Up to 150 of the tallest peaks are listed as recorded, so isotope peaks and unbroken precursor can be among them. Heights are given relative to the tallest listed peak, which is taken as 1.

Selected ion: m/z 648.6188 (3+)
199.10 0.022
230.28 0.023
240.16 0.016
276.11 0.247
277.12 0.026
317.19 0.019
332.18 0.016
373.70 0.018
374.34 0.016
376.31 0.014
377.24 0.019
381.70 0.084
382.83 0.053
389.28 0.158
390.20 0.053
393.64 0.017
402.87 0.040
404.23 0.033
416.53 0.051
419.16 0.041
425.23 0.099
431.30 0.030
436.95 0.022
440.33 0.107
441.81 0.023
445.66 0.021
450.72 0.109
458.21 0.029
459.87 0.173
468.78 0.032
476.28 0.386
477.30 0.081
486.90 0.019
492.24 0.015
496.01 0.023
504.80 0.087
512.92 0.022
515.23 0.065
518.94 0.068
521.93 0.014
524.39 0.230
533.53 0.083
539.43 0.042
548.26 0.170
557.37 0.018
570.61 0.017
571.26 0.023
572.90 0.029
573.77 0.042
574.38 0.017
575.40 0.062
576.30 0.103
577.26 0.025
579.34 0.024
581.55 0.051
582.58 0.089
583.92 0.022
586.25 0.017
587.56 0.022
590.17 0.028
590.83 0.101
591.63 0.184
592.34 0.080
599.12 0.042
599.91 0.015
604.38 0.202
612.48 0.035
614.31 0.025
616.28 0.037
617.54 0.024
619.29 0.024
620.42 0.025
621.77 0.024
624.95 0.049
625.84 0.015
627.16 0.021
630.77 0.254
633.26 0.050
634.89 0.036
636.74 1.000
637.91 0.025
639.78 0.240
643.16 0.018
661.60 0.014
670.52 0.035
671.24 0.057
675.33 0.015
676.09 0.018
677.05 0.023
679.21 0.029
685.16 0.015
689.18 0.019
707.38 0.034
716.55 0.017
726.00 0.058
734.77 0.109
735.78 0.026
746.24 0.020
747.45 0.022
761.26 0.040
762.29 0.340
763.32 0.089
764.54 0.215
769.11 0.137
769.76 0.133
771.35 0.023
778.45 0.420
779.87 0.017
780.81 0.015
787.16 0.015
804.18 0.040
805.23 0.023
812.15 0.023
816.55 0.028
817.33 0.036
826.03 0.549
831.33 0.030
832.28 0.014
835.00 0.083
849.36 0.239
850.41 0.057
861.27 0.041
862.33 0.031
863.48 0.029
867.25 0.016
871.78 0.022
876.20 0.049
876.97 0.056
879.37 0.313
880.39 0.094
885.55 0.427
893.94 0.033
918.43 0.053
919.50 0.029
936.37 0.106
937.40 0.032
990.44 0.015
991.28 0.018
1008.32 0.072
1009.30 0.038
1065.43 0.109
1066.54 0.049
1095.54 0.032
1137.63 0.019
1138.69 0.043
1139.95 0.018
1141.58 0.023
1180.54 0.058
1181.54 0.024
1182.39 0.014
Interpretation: [TMT6plex]-C[Carbamidomethyl]WGESSEDC[Carbamidomethyl]QSLTR
Confidence in the match: 99%
Other contenders: none
Calculated mass: 1942.8352 Da | Precursor error: -0.3 ppm | Explained intensity: 51% | Bonds covered: 12 of 13 | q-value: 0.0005 | Protein: Receptor tyrosine-protein kinase erbB-2 (ERBB2, P04626)
Interpreted peaks: 276.11 y_2, 381.70 b_4^2, 389.28 y_3, 425.23 b_5^2, 440.33 y_7^2, 458.21 y_4-H2O, 476.28 y_4, 477.30 y_4+i, 504.80 y_8^2, 524.39 b_7-H2O^2, 533.53 b_7^2, 548.26 a_2 or y_9^2, 576.30 b_2, 577.26 b_2+i, 590.83 b_8^2, 591.63 y_10^2, 604.38 y_5, 633.26 b_3, 734.77 b_10^2, 762.29 b_4, 763.32 b_4+i, 778.45 b_11^2, 826.03 b_12-H2O^2, 831.33 b_5-H2O, 832.28 b_5-H2O+i, 835.00 b_12^2, 849.36 b_5, 850.41 b_5+i, 879.37 y_7, 880.39 y_7+i, 885.55 b_13^2, 936.37 b_6, 937.40 b_6+i, 1065.43 b_7, 1066.54 b_7+i, 1095.54 y_9, 1180.54 b_8, 1181.54 b_8+i

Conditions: Taxonomy: Homo sapiens. Doxycycline-induced AT1R-APEX cells, biotin-phenol/H2O2 labeling, TCA precipitation, streptavidin enrichment, LysC/trypsin on-bead digestion, SL-TMT labeling and pooling, Sep-Pak C18; Orbitrap Fusion / Fusion Lumos LC-MS/MS. Sample conditions: material: cells (streptavidin-enriched proximity-labeled proteins); genotype: doxycycline-inducible AT1R-APEX overexpression; extract: biotin-streptavidin enrichment; method: TMT multiplexed labeling, Orbitrap. The proteins were cleaved with trypsin. Fragmentation was done with CID. Fragment masses are of low resolution, good to about 0.5 m/z.